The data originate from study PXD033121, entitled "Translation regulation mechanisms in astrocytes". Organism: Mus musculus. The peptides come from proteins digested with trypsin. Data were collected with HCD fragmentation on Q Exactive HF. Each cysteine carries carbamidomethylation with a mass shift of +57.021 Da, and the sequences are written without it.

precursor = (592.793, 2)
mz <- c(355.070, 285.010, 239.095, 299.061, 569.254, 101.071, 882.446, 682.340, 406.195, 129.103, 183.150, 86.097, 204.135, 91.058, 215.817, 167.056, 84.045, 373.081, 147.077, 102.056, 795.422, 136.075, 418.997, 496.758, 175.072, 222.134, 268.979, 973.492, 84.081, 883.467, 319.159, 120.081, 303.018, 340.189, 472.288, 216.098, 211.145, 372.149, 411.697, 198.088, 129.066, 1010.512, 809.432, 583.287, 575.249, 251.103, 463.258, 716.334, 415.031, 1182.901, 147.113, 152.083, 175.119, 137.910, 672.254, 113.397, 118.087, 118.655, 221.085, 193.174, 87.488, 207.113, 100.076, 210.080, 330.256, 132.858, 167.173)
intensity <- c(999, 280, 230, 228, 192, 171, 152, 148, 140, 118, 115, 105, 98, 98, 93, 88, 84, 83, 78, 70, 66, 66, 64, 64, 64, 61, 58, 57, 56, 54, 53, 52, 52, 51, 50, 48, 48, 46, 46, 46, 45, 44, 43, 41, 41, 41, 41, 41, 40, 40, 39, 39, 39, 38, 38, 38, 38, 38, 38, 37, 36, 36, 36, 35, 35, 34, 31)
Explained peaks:
- 569.254: y5
- 101.071: immonium Q
- 882.446: y8
- 682.340: y6
- 406.195: y4
- 129.103: y1-H2O
- 86.097: immonium L/I
- 204.135: y2
- 84.045: immonium Q-NH3
- 147.077: a2
- 795.422: y7
- 136.075: immonium Y
- 496.758: y9-H2O^2+
- 175.072: b2
- 84.081: immonium K-NH3
- 319.159: y3
- 372.149: b4-H2O
- 1010.512: y9
- 147.113: y1
Best candidate: SSQSLLYSN(+0.98)GK (confidence 99%)
PTMs: deamidation on N9
Molecular formula: C50H81N13O20
Matched intensity: 31%
Backbone bonds with an ion: 9 of 10